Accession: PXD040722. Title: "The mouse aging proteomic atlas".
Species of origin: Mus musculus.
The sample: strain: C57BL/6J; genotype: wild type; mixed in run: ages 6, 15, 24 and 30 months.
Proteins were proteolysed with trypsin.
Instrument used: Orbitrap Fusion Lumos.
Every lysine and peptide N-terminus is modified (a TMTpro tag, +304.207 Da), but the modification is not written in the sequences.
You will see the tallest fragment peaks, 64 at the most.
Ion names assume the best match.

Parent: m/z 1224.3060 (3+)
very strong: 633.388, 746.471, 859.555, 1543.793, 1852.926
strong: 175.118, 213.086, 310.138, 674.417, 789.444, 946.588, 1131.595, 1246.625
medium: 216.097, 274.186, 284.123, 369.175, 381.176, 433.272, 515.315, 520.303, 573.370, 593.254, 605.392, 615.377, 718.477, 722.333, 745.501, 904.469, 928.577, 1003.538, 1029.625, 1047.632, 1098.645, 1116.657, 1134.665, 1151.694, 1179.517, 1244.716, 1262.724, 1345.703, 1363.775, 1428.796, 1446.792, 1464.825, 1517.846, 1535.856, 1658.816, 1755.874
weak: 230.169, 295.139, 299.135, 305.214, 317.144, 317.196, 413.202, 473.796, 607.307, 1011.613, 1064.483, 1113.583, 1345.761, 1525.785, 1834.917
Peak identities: y1 at 175.118 | y2 at 274.186 | y5 at 573.370 | y6 at 674.417 | y7 at 789.444 | y8 at 904.469 | y9 at 1003.538 | y10 at 1131.595 | y11 at 1246.625 | y12 at 1345.703 | y14 at 1543.793 | y15 at 1658.816 | y16 at 1755.874 | y17 at 1852.926 | b1 at 433.272 | b2 at 520.303 | b3 at 633.388 | b4 at 746.471 | b5 at 859.555 | b6 at 946.588 | b7 at 1047.632 | b8 at 1134.665 | b9 at 1262.724 | b10 at 1363.775 | b11 at 1464.825 | b12 at 1535.856 | y10-H2O at 1113.583 | y14-H2O at 1525.785 | y17-H2O at 1834.917 | b3-H2O at 615.377 | b6-H2O at 928.577 | b7-H2O at 1029.625 | b8-H2O at 1116.657 | b9-H2O at 1244.716 | b10-H2O at 1345.761 | b12-H2O at 1517.846 | a3 at 605.392 | a4 at 718.477 | int PD at 213.086 | int SQ at 216.097 | int APD at 284.123 | int TSQ-H2O at 299.135 | int PPD at 310.138 | int TSQ at 317.144 | int PDAP at 381.176 | int DPTV at 413.202 | int PDAPPD at 593.254 | int PPDPTV at 607.307 | tag ion at 305.214
Interpretation: QSLILSTSQTTAPDAPPDPTVDQVDDTSIVVR (prob. 99%)
Molecular formula: C151[13C]7H261N39[15N]2O58 | Precursor error: +1.4 ppm | Intensity explained: 90% | Cleavages seen: 26 of 31 | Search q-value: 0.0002 | Protein: Fibronectin (Fn1, P11276) | Organism: Mus musculus | Neutral mass: 3669.896 Da